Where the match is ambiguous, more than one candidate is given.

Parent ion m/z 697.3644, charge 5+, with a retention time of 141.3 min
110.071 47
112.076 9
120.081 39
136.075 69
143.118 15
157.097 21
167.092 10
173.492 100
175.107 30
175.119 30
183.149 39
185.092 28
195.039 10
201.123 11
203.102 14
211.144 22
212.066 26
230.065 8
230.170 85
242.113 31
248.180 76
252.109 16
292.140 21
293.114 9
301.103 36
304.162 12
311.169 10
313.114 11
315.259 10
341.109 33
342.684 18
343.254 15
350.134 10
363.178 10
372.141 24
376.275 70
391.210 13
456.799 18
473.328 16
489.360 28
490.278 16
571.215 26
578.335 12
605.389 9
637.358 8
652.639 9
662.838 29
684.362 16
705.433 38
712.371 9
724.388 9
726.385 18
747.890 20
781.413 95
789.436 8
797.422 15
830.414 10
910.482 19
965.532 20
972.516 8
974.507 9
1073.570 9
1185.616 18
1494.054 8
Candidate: [TMT6plex]-TTGIVLDSGDGVTHNVPIYEGYALPH[Carbamidomethyl]AIMR
Conf.: tentative
Measured neutral mass: 3481.786 Da
Fragment assignments:
110.071 47 imm. H
112.076 9 unassigned
120.081 39 unassigned
136.075 69 imm. Y
143.118 15 unassigned
157.097 21 unassigned
167.092 10 unassigned
173.492 100 unassigned
175.107 30 unassigned
175.119 30 y1
183.149 39 unassigned
185.092 28 unassigned
195.039 10 unassigned
201.123 11 unassigned
203.102 14 unassigned
211.144 22 unassigned
212.066 26 unassigned
230.065 8 unassigned
230.170 85 intact tag
242.113 31 unassigned
248.180 76 unassigned
252.109 16 unassigned
292.140 21 unassigned
293.114 9 unassigned
301.103 36 unassigned
304.162 12 unassigned
311.169 10 int. NVP
313.114 11 unassigned
315.259 10 unassigned
341.109 33 unassigned
342.684 18 y5^2+
343.254 15 unassigned
350.134 10 int. YEG
363.178 10 int. PH[Carbamidomethyl]A
372.141 24 unassigned
376.275 70 unassigned
391.210 13 y6^2+
456.799 18 unassigned
473.328 16 unassigned
489.360 28 unassigned
490.278 16 y4
571.215 26 unassigned
578.335 12 unassigned
605.389 9 unassigned
637.358 8 unassigned
652.639 9 unassigned
662.838 29 unassigned
684.362 16 y5
705.433 38 unassigned
712.371 9 unassigned
724.388 9 unassigned
726.385 18 unassigned
747.890 20 unassigned
781.413 95 y6
789.436 8 unassigned
797.422 15 unassigned
830.414 10 unassigned
910.482 19 unassigned
965.532 20 y8
972.516 8 unassigned
974.507 9 unassigned
1073.570 9 unassigned
1185.616 18 y10
1494.054 8 unassigned

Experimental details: The origin of the sample is Sus scrofa domesticus. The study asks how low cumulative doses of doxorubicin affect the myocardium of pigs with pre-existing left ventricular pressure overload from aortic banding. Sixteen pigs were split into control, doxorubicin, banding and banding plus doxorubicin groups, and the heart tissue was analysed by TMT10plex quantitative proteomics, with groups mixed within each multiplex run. Proteins were proteolysed with trypsin. Peptides were fragmented with HCD and the spectra were recorded on Orbitrap Fusion.